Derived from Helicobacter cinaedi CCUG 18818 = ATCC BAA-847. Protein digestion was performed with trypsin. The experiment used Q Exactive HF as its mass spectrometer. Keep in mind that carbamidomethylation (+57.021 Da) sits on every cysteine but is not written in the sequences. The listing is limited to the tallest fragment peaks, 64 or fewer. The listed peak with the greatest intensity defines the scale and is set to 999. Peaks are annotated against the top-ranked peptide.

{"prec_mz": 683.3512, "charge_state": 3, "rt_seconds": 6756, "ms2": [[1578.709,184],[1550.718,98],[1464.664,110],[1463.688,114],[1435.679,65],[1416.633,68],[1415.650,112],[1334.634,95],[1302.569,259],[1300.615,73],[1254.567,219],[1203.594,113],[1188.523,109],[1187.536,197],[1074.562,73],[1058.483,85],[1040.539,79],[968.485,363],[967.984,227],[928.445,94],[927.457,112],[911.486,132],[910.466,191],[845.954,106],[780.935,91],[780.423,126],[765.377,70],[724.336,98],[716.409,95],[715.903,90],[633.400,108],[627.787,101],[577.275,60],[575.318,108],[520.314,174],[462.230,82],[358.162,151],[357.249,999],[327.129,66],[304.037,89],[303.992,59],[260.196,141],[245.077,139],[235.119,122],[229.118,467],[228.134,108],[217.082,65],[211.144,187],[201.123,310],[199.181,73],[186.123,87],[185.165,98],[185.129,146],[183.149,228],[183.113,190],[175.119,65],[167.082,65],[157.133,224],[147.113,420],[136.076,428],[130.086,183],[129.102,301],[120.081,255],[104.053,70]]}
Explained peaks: 147.113 = y1 +K | 260.196 = y2 +L | 357.249 = y3 +P | 520.314 = y4 +Y | 633.400 = y5 +I | 715.903 = y12^2 | 780.423 = y13^2 +E | 845.954 = y14^2 +M | 910.466 = y15^2 +E | 967.984 = y16^2 +D | 229.118 = b2 +ID | 358.162 = b3 +E | 1300.615 = b11 | 1415.650 = b12 +D | 129.102 = y1-18 | 130.086 = y1-17 | 201.123 = a2 | 157.133 = int. AL-28 | 183.149 = int. PL-28 | 185.129 = int. AL | 211.144 = int. PL | 217.082 = int. DE-28 | 245.077 = int. DE | 104.053 = imm. M | 136.076 = imm. Y | 716.409 = y12^2 iso1 | 968.485 = y16^2 iso1
First choice: IDEMEALIRNDDIYPLK 0.99
PTMs: none | Formula: C90H146N22O30S | Precursor error: +1.1 ppm | Bond coverage: 11 of 16 | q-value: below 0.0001 | Species: Helicobacter cinaedi | Observed mass: 2047.032 Da